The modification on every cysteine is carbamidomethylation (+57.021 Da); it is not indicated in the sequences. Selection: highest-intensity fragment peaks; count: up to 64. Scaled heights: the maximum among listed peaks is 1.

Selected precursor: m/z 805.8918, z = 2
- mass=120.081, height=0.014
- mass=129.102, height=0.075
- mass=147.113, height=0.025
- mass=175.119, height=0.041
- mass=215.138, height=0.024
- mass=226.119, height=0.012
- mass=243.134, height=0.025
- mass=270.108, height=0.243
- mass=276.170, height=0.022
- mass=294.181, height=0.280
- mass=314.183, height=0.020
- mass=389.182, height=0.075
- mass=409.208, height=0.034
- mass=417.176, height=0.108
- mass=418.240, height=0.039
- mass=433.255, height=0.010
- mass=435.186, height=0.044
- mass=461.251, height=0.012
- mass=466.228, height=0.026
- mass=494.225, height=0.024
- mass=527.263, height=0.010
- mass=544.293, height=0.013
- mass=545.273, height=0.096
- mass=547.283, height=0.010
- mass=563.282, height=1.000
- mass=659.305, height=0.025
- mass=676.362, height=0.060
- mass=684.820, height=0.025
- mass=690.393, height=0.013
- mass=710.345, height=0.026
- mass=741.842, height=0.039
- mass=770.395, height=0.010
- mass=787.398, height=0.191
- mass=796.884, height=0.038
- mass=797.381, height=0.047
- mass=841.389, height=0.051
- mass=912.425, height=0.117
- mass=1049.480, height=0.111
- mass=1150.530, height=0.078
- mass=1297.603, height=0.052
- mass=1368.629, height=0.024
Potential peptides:
* KNAFTHAMYEAATR	high
Modifications: none
Theoretical neutral mass: 1609.7671 Da
Cleavages seen: 12 of 13
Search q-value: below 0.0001
Organism: Myxococcus xanthus
Neutral mass: 1609.769 Da
Order not fixed by the main ion series: none
What each peak is: 912.425 y_8 | 1049.480 y_9 | 545.273 b_5-17 | 1150.530 y_10 | 1297.603 y_11 | 841.389 y_7 | 797.381 parent-17^2 | 435.186 int. YEAA | 175.119 y_1 | 418.240 y_4 | 741.842 y_13^2 | 796.884 parent-18^2 | 710.345 y_6 | 684.820 y_12^2 | 659.305 b_12-18^2 | 1368.629 y_12 | 276.170 y_2 | 314.183 b_3 | 120.081 immonium F | 544.293 b_5-18 | 226.119 b_2-17 | 461.251 b_4 | 547.283 y_5 | 433.255 a_4 | 770.395 b_7

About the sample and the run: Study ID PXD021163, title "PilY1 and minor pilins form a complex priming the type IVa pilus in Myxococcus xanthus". The sample was prepared from Myxococcus xanthus DK 1622. Experimental condition: strain: DK1622 derivative. Digestion of the proteins employed trypsin. MS/MS acquired on Q Exactive.